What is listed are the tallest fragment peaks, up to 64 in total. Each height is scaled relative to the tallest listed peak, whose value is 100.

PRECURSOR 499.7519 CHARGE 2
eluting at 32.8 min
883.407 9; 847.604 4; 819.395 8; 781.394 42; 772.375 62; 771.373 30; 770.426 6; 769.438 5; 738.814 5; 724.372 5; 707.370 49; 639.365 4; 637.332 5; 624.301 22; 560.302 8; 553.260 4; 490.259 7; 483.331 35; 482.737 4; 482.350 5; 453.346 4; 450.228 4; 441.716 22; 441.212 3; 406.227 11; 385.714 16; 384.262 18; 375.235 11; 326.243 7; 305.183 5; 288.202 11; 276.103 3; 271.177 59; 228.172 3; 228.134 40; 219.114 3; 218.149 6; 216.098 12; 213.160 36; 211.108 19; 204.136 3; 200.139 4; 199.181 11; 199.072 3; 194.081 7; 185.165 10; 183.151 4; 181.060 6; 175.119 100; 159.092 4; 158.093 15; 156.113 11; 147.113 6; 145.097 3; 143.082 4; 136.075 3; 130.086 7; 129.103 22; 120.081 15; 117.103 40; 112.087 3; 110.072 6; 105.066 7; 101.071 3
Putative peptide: VQFAM[Oxidation]TSAK
ID confidence: very high
Modified residues: oxidation on M5 | Chemical formula: C43H71N11O14S | Calculated mass: 997.4903 Da | Error: -1.0 ppm | Bonds covered: 7 of 8 | Protein match: Pyruvate kinase (Pykl2, Q9VQH0) | Species: Drosophila melanogaster | Precursor neutral mass: 997.489 Da | Residues the ladder does not order: V1-Q2
Fragment matches: imm. Q (101.071), imm. F (120.081), y1-H2O (129.103), y1-NH3 (130.086), y1 (147.113), a2 (200.139), b2-NH3 (211.108), y2 (218.149), b2 (228.134), y3 (305.183), y4 (406.227), y8-H2O++ (441.212), y5 (553.260), y6-CH4SO (560.302), y6 (624.301), y7-CH4SO (707.370), y7 (771.373)

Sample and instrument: Derived from Drosophila melanogaster. Sample details: strain: w1118; material: sperm from seminal vesicles; time: 7 days old; medium: cornmeal medium. Protease for the digest: trypsin. The data come from Q Exactive.